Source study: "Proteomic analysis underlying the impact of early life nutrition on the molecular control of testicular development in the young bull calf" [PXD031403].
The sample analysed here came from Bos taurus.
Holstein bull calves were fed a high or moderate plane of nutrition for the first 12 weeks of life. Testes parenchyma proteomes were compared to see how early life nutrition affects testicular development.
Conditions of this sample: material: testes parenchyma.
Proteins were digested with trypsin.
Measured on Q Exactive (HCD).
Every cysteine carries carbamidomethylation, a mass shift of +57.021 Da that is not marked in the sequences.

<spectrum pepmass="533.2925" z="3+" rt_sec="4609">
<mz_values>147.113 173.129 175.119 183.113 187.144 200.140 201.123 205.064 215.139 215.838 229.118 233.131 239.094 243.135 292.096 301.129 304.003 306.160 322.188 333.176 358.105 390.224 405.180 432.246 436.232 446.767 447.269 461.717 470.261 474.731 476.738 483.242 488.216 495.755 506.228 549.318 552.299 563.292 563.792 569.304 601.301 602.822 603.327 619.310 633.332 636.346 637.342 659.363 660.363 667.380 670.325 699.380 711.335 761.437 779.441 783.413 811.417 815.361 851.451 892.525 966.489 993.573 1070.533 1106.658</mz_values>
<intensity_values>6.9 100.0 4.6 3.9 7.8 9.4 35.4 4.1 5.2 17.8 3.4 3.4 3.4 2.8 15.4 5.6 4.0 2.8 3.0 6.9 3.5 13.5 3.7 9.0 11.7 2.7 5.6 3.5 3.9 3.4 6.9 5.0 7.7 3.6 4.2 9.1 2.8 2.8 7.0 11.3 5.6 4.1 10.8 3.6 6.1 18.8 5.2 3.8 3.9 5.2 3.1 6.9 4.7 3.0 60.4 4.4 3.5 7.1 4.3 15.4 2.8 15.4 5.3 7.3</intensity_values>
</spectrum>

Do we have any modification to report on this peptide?
Yes. Reportable: oxidation on M5.

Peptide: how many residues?
The peptide is 15 residues long.

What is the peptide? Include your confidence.
SLSGM[+15.9949]LTLPLHVGEK (99%)

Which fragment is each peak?
173.129	a2
779.441	y7
201.123	b2
993.573	y9
292.096	internal SGM[+15.9949]
892.525	y8
390.224	y7^2+
569.304	y5
432.246	y4
187.144	internal LT-CO
1106.658	y10
699.380	y13^2+
333.176	y3
147.113	y1
633.332	internal PLHVGE
447.269	internal PLHV
667.380	y13-CH4SO^2+
215.139	internal LT
205.064	internal GM[+15.9949]
183.113	b2-H2O
405.180	internal LSGM[+15.9949]
761.437	y7-H2O
446.767	y8^2+
Further peaks fit a co-eluting peptide: NLYHSEAFSINFR (3+, m/z 533.26): y1 175.119, y2 322.188, y3 436.232, y4 549.318, y5 636.346, y6 783.413, y9 1070.533